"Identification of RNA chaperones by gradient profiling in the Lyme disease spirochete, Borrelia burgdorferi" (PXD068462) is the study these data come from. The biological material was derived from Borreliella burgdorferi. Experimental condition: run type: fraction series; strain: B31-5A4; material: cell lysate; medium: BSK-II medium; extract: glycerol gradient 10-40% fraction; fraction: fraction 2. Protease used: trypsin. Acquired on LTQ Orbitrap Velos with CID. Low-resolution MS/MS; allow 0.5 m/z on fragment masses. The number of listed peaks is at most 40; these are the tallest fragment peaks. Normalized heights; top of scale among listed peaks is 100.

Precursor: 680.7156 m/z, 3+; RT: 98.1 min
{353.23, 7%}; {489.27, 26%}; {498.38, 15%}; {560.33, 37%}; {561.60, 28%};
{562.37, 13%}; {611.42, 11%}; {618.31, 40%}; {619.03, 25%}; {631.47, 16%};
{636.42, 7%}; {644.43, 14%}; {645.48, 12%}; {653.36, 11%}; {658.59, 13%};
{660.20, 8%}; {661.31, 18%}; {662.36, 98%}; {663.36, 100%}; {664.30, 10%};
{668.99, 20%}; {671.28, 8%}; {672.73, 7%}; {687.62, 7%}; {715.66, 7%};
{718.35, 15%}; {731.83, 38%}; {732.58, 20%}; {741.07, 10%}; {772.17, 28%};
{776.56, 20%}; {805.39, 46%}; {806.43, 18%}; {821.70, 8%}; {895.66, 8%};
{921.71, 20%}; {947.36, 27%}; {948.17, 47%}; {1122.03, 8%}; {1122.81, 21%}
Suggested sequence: VVEAVINAVNLISSAADQVK 99%
Modifications: none
Mass error: -0.6 ppm
Matched intensity: 56%
Bonds covered: 12 of 19
Source protein: Outer surface protein D (ospD, Q44725)
Location: 90-109
Organism: Borreliella burgdorferi
Order taken from the database: E3-A4, A8-V9, N10-L11, D17-K20
Annotated peaks: {"b_13(2+)": 662.36, "y_8": 805.39, "b_12(2+)": 618.31, "b_15-H2O(2+)": 731.83, "y_5": 560.33, "y_15(2+)": 772.17, "y_4": 489.27, "b_11": 1122.81, "y_18(2+)": 921.71, "b_16(2+)": 776.56, "y_8 13C": 806.43, "y_6": 631.47, "b_5": 498.38, "y_7": 718.35, "y_13(2+)": 658.59, "b_6": 611.42, "b_15(2+)": 741.07, "b_9": 895.66, "y_16(2+)": 821.70, "y_14(2+)": 715.66}